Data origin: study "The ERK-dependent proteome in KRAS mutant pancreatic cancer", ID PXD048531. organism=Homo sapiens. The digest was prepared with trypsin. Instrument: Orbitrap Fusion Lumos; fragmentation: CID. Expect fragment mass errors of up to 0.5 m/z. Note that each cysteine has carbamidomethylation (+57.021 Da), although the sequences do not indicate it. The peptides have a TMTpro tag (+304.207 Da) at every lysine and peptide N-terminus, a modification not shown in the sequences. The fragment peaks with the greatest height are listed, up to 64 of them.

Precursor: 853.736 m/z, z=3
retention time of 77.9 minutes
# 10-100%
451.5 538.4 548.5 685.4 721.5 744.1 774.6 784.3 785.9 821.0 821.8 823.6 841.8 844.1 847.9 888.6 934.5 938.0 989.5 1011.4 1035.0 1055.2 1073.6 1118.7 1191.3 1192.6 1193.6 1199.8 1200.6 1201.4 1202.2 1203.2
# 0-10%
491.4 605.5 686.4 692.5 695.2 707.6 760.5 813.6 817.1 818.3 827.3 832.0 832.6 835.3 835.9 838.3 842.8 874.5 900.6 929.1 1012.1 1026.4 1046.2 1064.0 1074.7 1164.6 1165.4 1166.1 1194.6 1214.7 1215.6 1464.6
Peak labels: 451.5 (y1), 538.4 (y2), 685.4 (y3), 784.3 (y4), 1073.6 (y6), 721.5 (y10++), 785.9 (y11++), 934.5 (y14++), 1035.0 (y16++), 491.4 (b1), 605.5 (b2), 692.5 (b3), 989.5 (b6), 1118.7 (b7), 744.1 (b11++), 888.6 (b13++), 938.0 (b14++), 1011.4 (b15++), 1055.2 (b16++), 1192.6 (y7-H2O), 1193.6 (y7-NH3), 929.1 (b14-H2O++), 1046.2 (b16-H2O++), 832.6 (a5), 847.9 (parent-H2O+++), 686.4 (y3 M+1), 1074.7 (y6 M+1), 1194.6 (y7-NH3 M+1)
Assignment: WNSPAEEGSSDCEVFSK with a sodium ion in place of a proton (+21.982 Da); the site is not settled
Conf.: fairly confident